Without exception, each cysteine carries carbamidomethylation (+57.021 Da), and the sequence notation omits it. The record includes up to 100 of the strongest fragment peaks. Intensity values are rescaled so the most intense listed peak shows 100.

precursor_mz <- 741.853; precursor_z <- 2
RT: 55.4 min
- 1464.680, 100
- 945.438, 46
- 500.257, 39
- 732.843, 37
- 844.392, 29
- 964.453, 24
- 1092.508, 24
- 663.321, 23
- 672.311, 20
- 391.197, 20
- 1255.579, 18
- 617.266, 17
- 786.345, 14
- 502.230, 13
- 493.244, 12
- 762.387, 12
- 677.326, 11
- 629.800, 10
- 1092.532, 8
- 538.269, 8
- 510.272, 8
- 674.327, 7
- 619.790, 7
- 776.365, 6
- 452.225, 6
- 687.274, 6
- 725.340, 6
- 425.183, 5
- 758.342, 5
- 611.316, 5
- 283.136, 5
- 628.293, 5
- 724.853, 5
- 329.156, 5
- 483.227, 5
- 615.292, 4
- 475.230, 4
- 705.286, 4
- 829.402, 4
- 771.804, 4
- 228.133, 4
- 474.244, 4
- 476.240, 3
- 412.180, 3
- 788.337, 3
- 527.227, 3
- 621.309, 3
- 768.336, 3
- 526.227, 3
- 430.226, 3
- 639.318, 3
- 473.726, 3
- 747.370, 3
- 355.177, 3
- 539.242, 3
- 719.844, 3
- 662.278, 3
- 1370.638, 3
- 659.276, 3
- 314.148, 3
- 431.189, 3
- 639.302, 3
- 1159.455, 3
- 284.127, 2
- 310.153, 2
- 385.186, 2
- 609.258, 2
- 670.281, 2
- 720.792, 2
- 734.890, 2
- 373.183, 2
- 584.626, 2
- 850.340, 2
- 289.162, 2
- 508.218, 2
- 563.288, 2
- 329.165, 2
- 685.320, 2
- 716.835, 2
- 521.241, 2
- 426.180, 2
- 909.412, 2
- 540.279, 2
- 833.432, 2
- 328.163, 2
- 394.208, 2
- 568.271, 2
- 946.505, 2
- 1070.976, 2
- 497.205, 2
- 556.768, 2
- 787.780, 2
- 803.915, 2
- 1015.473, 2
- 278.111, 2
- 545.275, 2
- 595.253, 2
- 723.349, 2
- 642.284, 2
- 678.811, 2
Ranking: {"LNYFTTAGYNYR": "99%"}
Modifications: none | Calculated monoisotopic mass: 1481.6939 Da | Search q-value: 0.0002 | From protein: Outer membrane receptor for ferrienterochelin and colicins (SAMN05444388_102341, A0A1M5J1B1) | Organism: Flavobacterium johnsoniae | Measured neutral mass: 1481.691 Da | Residues whose order the peaks leave open: T6-A7, N10-R12
Assigned peaks: 228.133 [b2], 373.183 [b3-H2O], 391.197 [b3], 425.183 [internal NYF], 452.225 [y3], 510.272 [a4], 521.241 [b4-NH3], 526.227 [internal NYFT], 538.269 [b4], 611.316 [a5], 615.292 [y4], 619.790 [y10-NH3++], 621.309 [b5-H2O], 628.293 [y10++], 639.318 [b5], 672.311 [y5], 685.320 [y11++], 732.843 [parent-H2O++], 844.392 [y7], 945.438 [y8], 1092.508 [y9], 1255.579 [y10]

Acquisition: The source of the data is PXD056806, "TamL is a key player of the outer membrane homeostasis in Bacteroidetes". The sample was prepared from Flavobacterium johnsoniae. The sample: medium: CYE medium. Protease used: trypsin. Run on timsTOF Pro.